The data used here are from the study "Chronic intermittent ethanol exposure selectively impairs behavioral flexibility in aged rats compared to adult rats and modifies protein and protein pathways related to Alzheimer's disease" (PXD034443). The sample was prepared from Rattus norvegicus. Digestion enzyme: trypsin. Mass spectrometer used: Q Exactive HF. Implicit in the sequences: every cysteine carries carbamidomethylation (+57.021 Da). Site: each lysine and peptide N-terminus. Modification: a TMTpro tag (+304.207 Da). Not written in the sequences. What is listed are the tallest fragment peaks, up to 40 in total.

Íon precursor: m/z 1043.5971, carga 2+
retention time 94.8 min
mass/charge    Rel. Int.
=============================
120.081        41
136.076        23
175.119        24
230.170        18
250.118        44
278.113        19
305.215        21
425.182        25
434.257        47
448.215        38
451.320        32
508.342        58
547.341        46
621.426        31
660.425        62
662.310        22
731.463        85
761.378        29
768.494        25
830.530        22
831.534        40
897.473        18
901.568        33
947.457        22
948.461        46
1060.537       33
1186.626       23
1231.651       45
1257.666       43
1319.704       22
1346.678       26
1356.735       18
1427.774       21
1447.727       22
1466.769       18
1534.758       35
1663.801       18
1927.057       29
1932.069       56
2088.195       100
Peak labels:
Imm-F: 120.081
cleaved tag: 305.215
b1: 434.257
y1: 451.320
y2: 508.342
b2: 547.341
y3: 621.426
b3: 660.425
b4: 731.463
y4: 768.494
b5: 830.530
b6: 901.568
Shortlist:
#1 ELLAVACEQFLGK 99%
Molecular formula: C82[13C]14H158N18[15N]4O26S; Share of listed intensity explained: 36%; Cleavages seen: 10 of 12; Protein match: Flotillin-2 (Flot2, Q9Z2S9); Residues: 82-94; Species: Rattus norvegicus